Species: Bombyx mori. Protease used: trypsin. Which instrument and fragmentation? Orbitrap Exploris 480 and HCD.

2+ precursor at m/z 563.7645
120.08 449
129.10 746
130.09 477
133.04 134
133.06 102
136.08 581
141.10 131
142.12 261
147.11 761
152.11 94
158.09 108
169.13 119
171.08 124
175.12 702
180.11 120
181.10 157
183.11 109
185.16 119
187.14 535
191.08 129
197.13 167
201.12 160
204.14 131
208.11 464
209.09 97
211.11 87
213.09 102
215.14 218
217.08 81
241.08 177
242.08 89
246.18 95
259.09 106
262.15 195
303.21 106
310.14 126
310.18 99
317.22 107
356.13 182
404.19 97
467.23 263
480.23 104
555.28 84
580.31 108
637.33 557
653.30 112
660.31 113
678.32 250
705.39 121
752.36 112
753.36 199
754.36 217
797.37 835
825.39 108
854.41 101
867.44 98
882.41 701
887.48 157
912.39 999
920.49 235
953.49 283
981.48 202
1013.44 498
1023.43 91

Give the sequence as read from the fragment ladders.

Precursor at m/z 563.7645 and 2+, hence neutral mass 1125.514 Da.

y series, C-terminal residue first, counted from water plus a proton (19.018):
y1 175.12: +156.10 = R
y3 467.23: +292.11 = possibly E + Y (order not shown)
y4 580.31: +113.08 = L/I
y5 637.33: +57.02 = G
y6 797.37: +160.04 = C(+57.02)
y7 912.39: +115.02 = D
y8 1013.44: +101.05 = T
From the final y ion to the full peptide (MH+): 113.08 = L/I

b series, reading in from the N-terminus, initial value a proton (1.007):
b2 215.14: +214.13 = possibly L/I + T (order not shown)
b? 660.31: +445.17 = a stretch that the mass alone does not identify
From the final b ion to the full peptide (MH+, water subtracted): 448.20 = a stretch that the mass alone does not identify

Result: LTDC(cam)GL[292.11 Da]R, incomplete where a mass is shown. I and L are not distinguished.

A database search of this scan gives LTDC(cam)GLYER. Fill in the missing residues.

292.11 Da is YE, whose residues add up to 292.106.
Whole peptide: calculated 1125.512 Da, measured 1125.514.

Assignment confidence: 99%
Ions assigned: 175.12: y1, 467.23: y3, 580.31: y4, 637.33: y5, 797.37: y6, 912.39: y7, 1013.44: y8, 215.14: b2, 660.31: b6, 158.09: y1-NH3, 197.13: b2-H2O, 187.14: a2, 133.04: imm(C(cam)), 136.08: imm(Y)